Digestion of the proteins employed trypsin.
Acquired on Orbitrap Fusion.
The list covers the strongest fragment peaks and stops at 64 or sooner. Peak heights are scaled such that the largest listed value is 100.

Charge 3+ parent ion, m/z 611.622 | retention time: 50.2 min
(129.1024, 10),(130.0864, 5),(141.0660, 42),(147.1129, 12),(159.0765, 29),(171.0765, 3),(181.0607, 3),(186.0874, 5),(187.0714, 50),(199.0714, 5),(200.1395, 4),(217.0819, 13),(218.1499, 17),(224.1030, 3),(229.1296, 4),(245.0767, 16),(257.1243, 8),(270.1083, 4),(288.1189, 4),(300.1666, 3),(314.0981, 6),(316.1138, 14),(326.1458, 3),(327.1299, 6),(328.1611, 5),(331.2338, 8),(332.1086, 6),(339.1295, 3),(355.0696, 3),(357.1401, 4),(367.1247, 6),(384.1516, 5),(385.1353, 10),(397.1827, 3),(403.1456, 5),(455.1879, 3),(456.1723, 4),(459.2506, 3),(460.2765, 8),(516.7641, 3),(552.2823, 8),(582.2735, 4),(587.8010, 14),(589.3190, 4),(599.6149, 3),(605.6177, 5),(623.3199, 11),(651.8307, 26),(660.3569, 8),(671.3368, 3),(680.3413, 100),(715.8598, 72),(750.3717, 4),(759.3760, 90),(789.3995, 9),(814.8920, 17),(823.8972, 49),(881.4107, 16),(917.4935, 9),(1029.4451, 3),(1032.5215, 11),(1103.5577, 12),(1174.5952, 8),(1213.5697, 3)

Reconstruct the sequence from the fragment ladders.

A neutral mass of 1831.844 Da follows from the precursor at m/z 611.622 with charge 3+.

y ions in order from the C-terminus, measured from water plus a proton (19.018):
y1 147.1129: +128.0951 = K
y2 218.1499: +71.0370 = A
y3 331.2338: +113.0839 = L/I
y4 460.2765: +129.0427 = E
y5 589.3190: +129.0425 = E
y6 660.3569: +71.0379 = A
y7 789.3995: +129.0426 = E
y8 917.4935: +128.0940 = K
y9 1032.5215: +115.0280 = D
y10 1103.5577: +71.0362 = A
y11 1174.5952: +71.0375 = A
Last y ion to MH+: 658.26 = a gap that this step does not resolve

b ladder as read from the N-terminus, with a proton (1.007) as the base:
b 187.0714: +186.0641 = tentatively W, or A + D, or E + G, order unknown
b 316.1138: +129.0424 = E
b 403.1456: +87.0318 = S

Across the two ladders, b 403.1456 to the complement of y 1174.5952: 256.12 = possibly Q + Q

Together the steps give <gap 186.0641>ES<gap 256.12>AADKEAEELAK, with each open stretch written as its mass. L is written for L/I.

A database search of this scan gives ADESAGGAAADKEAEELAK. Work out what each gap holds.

186.0641: AD, 186.064 by calculation
256.12: AGGA, 256.117 by calculation
Its calculated mass is 1831.844 Da, and the precursor gives 1831.844.

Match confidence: very strong
Fragment matches: 129.1024 -> y1-18, 130.0864 -> y1-17, 147.1129 -> y1, 159.0765 -> a2, 186.0874 -> internal-AGG, 187.0714 -> b2, 199.0714 -> internal-ES-18, 200.1395 -> y2-18, 217.0819 -> internal-ES, 218.1499 -> y2, 245.0767 -> internal-DE, 257.1243 -> internal-AGGA, 288.1189 -> a3, 314.0981 -> internal-DES-18, 316.1138 -> b3, 331.2338 -> y3, 332.1086 -> internal-DES, 385.1353 -> b4-18, 403.1456 -> b4, 456.1723 -> b5-18, 459.2506 -> y8^2, 460.2765 -> y4, 516.7641 -> y9^2, 552.2823 -> y10^2, 587.8010 -> y11^2, 589.3190 -> y5, 605.6177 -> prec-18^3, 623.3199 -> y12^2, 651.8307 -> y13^2, 660.3569 -> y6, 671.3368 -> y14-18^2, 680.3413 -> y14^2, 715.8598 -> y15^2, 750.3717 -> y16-18^2, 759.3760 -> y16^2, 789.3995 -> y7, 814.8920 -> y17-18^2, 823.8972 -> y17^2, 881.4107 -> y18^2, 917.4935 -> y8, 1032.5215 -> y9, 1103.5577 -> y10, 1174.5952 -> y11